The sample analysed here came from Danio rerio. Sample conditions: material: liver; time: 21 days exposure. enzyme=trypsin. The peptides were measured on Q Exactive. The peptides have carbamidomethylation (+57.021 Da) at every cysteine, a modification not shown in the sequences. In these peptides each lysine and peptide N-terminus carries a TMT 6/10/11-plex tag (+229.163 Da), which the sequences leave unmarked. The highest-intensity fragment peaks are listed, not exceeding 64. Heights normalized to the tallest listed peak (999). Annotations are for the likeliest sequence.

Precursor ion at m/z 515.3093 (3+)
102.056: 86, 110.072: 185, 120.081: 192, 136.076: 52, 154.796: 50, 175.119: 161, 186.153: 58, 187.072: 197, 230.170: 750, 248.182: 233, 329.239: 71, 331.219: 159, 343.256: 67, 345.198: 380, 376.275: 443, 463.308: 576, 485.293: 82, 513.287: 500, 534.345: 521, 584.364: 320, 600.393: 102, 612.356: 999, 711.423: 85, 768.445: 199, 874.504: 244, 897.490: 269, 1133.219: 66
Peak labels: 376.275: y(1), 463.308: y(2), 534.345: y(3), 345.198: b(1), 513.287: b(3), 612.356: b(4), 711.423: b(5), 768.445: b(6), 897.490: b(7), 485.293: a(3), 584.364: a(4), 187.072: int. GE, 102.056: imm. E, 230.170: intact tag
Ranked matches:
1. DPAVVGELASK (90%)
Precursor mass error: +2.4 ppm; Intensity explained: 77%; Cleavages seen: 9 of 10; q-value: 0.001; Organism: Danio rerio; Neutral mass: 1542.906 Da; Order not shown by the fragments: P2-A3